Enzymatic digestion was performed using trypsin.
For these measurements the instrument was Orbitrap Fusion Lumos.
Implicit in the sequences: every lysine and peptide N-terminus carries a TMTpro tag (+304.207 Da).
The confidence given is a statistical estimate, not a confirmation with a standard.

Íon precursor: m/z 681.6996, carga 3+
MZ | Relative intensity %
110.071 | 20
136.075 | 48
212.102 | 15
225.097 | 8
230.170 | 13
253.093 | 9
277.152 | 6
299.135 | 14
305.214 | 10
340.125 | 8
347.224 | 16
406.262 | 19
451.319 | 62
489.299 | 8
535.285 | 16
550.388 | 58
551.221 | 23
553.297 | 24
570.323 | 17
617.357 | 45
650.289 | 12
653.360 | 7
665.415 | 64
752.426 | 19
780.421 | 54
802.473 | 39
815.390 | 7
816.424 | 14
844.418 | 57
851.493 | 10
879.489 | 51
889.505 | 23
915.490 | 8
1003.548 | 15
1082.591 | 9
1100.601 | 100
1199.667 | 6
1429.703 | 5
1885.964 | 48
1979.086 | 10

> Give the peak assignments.
1100.601,y7+
665.415,y3+
451.319,y1+
550.388,y2+
844.418,b4+
780.421,b4-CH4SO+
879.489,b5-CH4SO+
136.075,Imm-Y
617.357,b3-CH4SO+
802.473,y4+
553.297,b2+
889.505,y5+
551.221,internal PNSHD
110.071,Imm-H
406.262,b1+
535.285,b2-H2O+
1003.548,y6+
212.102,internal PN
816.424,a4+
299.135,internal PNS
650.289,internal PNSHDV
305.214,cleaved tag
1082.591,y7-H2O+
253.093,internal HD
225.097,internal SH
489.299,b2-CH4SO+
340.125,internal SHD
653.360,a3+
1199.667,y8+
1429.703,b10-CH4SO+

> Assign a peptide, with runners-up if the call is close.
TM(ox)QYVPNSHDVK (0.99)